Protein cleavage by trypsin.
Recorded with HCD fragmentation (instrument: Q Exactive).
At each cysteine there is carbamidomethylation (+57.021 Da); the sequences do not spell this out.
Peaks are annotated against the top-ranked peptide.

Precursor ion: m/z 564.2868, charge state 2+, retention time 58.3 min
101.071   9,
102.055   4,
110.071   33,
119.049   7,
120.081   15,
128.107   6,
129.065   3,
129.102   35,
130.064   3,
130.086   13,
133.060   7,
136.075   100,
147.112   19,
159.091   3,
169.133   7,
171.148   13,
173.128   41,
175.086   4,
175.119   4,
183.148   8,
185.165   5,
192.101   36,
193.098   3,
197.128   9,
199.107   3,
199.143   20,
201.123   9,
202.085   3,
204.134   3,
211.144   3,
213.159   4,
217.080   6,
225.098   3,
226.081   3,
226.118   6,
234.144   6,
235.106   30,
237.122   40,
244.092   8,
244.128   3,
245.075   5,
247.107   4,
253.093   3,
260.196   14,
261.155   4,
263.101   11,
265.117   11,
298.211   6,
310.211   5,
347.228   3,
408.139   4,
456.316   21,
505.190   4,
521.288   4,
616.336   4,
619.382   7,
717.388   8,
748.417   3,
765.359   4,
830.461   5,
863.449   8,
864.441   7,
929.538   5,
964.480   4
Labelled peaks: 147.112 is y1 +K, 260.196 is y2 +L, 456.316 is y4 +PV, 619.382 is y5 +Y, 748.417 is y6 +E, 863.449 is y7 +D, 265.117 is b2 +YT, 129.102 is y1-H2O, 130.086 is y1-NH3, 247.107 is b2-H2O, 237.122 is a2, 310.211 is PVL internal, 408.139 is DEY internal, 505.190 is DEYP internal, 102.055 is Imm-E, 136.075 is Imm-Y
Putative peptide: YTDEYPVLK (prob. 0.99)
Molecular formula: C53H78N10O17 | Calculated monoisotopic mass: 1126.5546 Da | Mass error: +3.9 ppm | Bond coverage: 6 of 8 | Observed mass: 1126.559 Da | Order not shown by the fragments: Y1-T2, P6-V7